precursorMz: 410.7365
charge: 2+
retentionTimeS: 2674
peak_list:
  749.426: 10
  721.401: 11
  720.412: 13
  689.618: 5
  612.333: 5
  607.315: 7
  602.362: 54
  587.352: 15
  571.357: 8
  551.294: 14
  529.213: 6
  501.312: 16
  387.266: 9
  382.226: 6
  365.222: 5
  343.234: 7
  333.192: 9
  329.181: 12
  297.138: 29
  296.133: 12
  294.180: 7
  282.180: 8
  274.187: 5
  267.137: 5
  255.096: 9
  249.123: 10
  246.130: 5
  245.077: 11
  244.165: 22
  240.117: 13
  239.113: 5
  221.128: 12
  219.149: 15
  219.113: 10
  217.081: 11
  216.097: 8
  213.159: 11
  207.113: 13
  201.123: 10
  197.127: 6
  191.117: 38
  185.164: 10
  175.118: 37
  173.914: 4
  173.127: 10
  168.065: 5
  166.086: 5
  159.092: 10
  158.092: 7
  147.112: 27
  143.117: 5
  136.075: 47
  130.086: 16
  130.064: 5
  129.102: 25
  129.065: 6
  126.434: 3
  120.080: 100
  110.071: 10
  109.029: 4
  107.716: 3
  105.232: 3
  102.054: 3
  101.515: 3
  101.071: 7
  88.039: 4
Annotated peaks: y1 at 175.118; y2 at 274.187; y3 at 387.266; y4 at 501.312; y5 at 602.362; y6 at 749.426; b2 at 219.113; y1-NH3 at 158.092; a2 at 191.117; internal TNL at 329.181; immonium F at 120.080
Best match: AFTNLVR
How sure: high, 99%
Calculated monoisotopic mass: 819.4603 Da
Precursor error: -2.2 ppm
Share of listed intensity explained: 35%
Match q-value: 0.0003
Source protein: Vezatin (VEZT, Q9HBM0)
Location: 213-219
Taxon: Homo sapiens

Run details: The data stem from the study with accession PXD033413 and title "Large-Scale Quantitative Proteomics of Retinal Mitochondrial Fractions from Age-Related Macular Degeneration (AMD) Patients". The sample material stems from Homo sapiens. Sample details: material: retinal pigment epithelium, organelle-enriched fraction; clinical group: no AMD (Minnesota Grading System stage 1). Digestion protease: trypsin. What were the spectra measured on? Orbitrap Fusion Lumos.